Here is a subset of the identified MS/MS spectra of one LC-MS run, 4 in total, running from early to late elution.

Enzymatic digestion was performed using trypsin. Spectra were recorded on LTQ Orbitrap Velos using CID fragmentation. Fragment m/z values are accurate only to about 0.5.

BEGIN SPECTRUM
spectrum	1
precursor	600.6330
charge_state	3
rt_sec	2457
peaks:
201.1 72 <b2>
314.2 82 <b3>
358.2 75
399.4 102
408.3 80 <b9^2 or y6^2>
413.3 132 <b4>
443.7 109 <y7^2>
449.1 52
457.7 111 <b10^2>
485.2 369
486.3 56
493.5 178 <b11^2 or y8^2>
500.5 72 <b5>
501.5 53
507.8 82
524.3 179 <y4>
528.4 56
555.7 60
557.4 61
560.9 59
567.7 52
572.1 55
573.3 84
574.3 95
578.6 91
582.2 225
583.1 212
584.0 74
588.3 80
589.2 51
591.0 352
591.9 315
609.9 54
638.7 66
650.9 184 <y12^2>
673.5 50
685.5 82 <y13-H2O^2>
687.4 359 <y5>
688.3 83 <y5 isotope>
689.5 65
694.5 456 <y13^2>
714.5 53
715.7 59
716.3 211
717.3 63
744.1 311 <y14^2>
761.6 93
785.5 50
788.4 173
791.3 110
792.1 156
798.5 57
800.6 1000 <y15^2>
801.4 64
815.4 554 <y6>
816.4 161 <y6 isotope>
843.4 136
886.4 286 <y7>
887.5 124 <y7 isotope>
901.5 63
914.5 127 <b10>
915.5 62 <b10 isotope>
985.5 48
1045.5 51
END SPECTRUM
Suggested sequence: TVLVSGSGNVAQYTM(+15.99)EK
Probability: 0.99
Also possible: none
Monoisotopic mass: 1798.8771 Da
Precursor error: +0.0 ppm
Backbone bonds with an ion: 8 of 16

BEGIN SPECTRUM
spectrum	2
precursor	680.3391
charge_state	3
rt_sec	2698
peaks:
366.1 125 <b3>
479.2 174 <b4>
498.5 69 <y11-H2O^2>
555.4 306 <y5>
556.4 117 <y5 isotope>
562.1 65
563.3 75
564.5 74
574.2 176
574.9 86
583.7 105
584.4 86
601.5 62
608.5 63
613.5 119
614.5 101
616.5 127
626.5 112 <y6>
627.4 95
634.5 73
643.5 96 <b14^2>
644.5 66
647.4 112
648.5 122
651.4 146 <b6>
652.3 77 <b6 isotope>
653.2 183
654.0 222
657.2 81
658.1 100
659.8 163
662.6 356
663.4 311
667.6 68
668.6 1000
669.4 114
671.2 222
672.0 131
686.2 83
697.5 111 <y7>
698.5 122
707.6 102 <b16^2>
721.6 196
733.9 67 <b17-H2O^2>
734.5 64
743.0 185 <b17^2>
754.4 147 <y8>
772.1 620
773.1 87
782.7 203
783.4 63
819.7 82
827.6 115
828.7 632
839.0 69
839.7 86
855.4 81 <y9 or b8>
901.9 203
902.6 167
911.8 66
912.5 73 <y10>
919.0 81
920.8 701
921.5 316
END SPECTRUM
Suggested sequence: M(+15.99)AFITAGM(+15.99)GGGTGTGAAPVIAR
Probability: 0.90
Also possible: none
Monoisotopic mass: 2037.9976 Da
Precursor error: -1.0 ppm
Backbone bonds with an ion: 8 of 21

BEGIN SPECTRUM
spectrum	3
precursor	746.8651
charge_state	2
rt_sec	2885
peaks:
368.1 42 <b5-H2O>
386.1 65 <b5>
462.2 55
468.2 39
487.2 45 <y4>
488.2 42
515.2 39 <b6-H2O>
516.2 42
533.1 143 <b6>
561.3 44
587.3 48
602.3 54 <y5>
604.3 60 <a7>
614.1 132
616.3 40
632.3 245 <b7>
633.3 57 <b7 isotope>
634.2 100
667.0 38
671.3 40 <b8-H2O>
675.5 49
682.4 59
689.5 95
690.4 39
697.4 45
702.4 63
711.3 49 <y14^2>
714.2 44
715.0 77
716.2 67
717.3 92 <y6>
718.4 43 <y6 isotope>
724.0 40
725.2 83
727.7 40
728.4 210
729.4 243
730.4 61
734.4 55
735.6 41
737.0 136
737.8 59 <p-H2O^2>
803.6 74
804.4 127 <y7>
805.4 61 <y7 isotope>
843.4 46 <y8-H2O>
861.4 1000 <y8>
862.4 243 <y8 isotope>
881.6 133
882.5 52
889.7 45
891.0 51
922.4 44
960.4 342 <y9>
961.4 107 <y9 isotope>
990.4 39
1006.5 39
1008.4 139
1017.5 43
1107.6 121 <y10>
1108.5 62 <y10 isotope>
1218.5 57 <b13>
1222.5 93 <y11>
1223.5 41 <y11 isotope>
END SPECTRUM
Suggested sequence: AAGADFVGSDDLVQK
Probability: 0.99
Also possible: none
Monoisotopic mass: 1491.7205 Da
Precursor error: -3.3 ppm
Backbone bonds with an ion: 10 of 14

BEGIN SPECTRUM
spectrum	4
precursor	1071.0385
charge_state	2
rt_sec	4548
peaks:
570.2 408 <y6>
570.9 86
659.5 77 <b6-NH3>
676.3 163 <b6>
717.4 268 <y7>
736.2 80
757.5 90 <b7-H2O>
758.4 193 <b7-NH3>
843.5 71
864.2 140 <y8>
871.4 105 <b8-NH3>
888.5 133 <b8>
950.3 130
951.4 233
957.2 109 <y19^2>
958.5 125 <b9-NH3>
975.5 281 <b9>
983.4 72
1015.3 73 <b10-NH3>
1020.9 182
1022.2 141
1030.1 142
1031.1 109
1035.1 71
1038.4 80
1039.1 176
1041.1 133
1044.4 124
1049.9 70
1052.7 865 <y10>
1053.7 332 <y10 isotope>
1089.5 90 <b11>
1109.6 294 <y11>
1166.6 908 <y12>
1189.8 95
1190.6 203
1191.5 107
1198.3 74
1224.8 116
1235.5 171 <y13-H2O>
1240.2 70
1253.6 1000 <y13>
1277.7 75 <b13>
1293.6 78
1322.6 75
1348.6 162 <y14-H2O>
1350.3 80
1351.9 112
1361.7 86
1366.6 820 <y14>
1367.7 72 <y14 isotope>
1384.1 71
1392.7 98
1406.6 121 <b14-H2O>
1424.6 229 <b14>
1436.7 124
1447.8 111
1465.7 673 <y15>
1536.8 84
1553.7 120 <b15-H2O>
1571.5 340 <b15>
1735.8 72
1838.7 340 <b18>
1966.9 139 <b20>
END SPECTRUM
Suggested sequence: DLYGNIVLSGGSTM(+15.99)FPGIAGR
Probability: 0.98
Also possible: none
Monoisotopic mass: 2140.0623 Da
Precursor error: +0.1 ppm
Backbone bonds with an ion: 12 of 20